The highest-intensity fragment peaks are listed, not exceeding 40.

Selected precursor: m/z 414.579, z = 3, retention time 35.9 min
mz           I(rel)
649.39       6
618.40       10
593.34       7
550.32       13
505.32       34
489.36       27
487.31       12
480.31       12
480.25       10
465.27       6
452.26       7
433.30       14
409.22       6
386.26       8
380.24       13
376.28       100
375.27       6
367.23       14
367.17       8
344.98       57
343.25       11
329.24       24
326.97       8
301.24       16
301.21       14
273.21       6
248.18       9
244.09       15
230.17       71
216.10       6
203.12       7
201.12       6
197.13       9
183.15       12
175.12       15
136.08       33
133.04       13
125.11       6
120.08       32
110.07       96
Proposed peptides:
* AGTHILC(cam)IK(tmt) (99%)
Formula: C52[13C]4H97N14[15N]O14S
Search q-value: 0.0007
Neutral mass: 1240.715 Da
Order not fixed by the main ion series: A1-H4
Annotated peaks: 110.07 = imm H; 133.04 = imm C(cam); 230.17 = intact tag; 367.17 = b4; 376.28 = y1; 409.22 = GTHI internal; 452.26 = a5; 480.25 = b5; 489.36 = y2; 593.34 = b6; 649.39 = y3

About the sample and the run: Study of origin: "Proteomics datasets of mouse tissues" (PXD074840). The sample originates from Mus musculus. The sample: strain: C57BL/6N; sex: male and female mixed in TMT set. Protease for the digest: trypsin. Measured on Orbitrap Exploris 240 (HCD).